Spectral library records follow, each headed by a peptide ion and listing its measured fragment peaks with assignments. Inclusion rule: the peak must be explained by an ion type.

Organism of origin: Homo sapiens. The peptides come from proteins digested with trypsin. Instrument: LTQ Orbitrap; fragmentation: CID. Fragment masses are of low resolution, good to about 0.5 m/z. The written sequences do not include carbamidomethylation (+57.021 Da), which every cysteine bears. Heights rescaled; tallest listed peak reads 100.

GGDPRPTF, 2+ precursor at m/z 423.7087
166.13 9 y1
212.05 3 b3-18
230.15 27 b3
309.34 61 y5^2
364.19 11 y3
365.14 2 y3 isotope
366.85 40 y6^2
483.27 16 b5
484.31 3 b5 isotope
520.38 4 y4
521.42 2 y4 isotope
599.44 4 y5-18
617.40 100 y5
618.40 22 y5 isotope
681.41 17 b7
682.42 3 b7 isotope
732.47 5 y6
733.60 2 y6 isotope
Est. probability: 0.99

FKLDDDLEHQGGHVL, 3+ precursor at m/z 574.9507
231.20 7 y2
276.22 7 b2
374.37 5 y7^2
389.23 4 b3
482.35 7 y5
489.06 17 b8^2
495.48 13 y9^2
498.44 24 b13^3
531.44 16 b14^3
543.96 12 y10-18^2
610.53 17 y11^2 or y6
619.45 4 b5
621.44 4 b10^2
658.94 37 y12-18^2
667.82 14 y12^2
678.39 8 b12^2
724.57 100 y13^2
737.87 11 b13-18^2
746.84 61 b13^2
Est. probability: 0.99

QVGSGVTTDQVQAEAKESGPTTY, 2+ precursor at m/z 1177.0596
511.29 13 b6-17
538.30 14 y5
754.36 13 y7
827.48 29 b9-18
828.46 16 b9-18 isotope
845.42 16 b9
882.44 69 y8
883.50 24 y8 isotope
935.32 15 y9-18
936.41 16 y9-17
953.46 100 y9
954.56 42 y9 isotope
973.53 26 b10
1063.84 42 y21^2
1082.47 73 y10
1083.36 21 y10 isotope
1253.65 14 b13-18
1281.56 54 y12
1282.59 27 y12 isotope
1380.63 25 y13
1381.65 15 y13 isotope
1400.75 14 b14
1454.69 19 b15-17
1491.70 31 y14-17
1508.68 36 y14
1509.72 17 y14 isotope
1623.68 31 y15
1624.80 20 y15 isotope
1711.78 27 b17-17
1712.84 21 b17-17 isotope
1724.91 29 y16
1725.88 24 y16 isotope
1825.82 48 y17
1826.81 31 y17 isotope
1872.89 14 b19
Est. probability: 0.99

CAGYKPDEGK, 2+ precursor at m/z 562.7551
186.19 14 y2-18
204.08 56 a2 or y2
232.08 15 b2
289.22 43 b3
315.21 100 y3-18
333.22 53 y3
424.23 23 a4
434.19 4 b4-18
447.20 15 y8^2
452.17 24 b4
453.17 4 b4 isotope
482.75 15 y9^2
580.32 6 b5
655.42 15 y6-18
673.47 47 y6
674.48 16 y6 isotope
774.35 11 b7-18
792.37 94 b7
793.40 38 b7 isotope
836.41 11 y7
893.43 80 y8
894.48 28 y8 isotope
903.48 12 b8-18
904.41 16 b8-17
905.50 5 b8-17 isotope
921.41 57 b8
922.40 20 b8 isotope
961.49 4 b9-17
978.41 7 b9
Est. probability: 0.99